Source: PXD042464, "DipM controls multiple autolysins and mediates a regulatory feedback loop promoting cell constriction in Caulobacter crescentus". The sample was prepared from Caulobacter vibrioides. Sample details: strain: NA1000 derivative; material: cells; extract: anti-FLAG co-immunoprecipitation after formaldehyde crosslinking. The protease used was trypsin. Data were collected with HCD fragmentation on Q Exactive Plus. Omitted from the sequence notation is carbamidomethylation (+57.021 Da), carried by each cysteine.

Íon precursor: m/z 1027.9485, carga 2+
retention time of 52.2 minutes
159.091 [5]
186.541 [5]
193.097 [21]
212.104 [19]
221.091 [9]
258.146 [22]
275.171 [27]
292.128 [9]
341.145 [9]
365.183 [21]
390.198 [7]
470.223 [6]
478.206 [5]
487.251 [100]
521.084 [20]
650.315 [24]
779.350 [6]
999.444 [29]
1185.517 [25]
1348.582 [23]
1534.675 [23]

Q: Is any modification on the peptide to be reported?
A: Nope.

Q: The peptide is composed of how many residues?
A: Peptide length = 16 residues.

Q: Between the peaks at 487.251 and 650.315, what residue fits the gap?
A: Observed 163.064, residue mass 163.063, matched to tyrosine (Y).

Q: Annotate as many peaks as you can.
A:
ion	m/z
imm. W	159.091
int. GY-CO	193.097
b3-H2O	212.104
int. GY	221.091
y2-NH3	258.146
y2	275.171
int. YQ	292.128
int. PDQ	341.145
y3	390.198
y4-NH3	470.223
int. YQW	478.206
y4	487.251
y5	650.315
y6	779.350
y8	999.444
y9	1185.517
y10	1348.582
y11	1534.675

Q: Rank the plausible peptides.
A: ATGYQWYWGYEYPDQK
ID confidence: high

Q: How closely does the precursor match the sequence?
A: The m/z should be 1027.9496 in theory, so the error is -1.1 ppm.

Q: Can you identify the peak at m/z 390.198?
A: m/z 390.198: y3, the last 3 residues (DQK), charge 1+.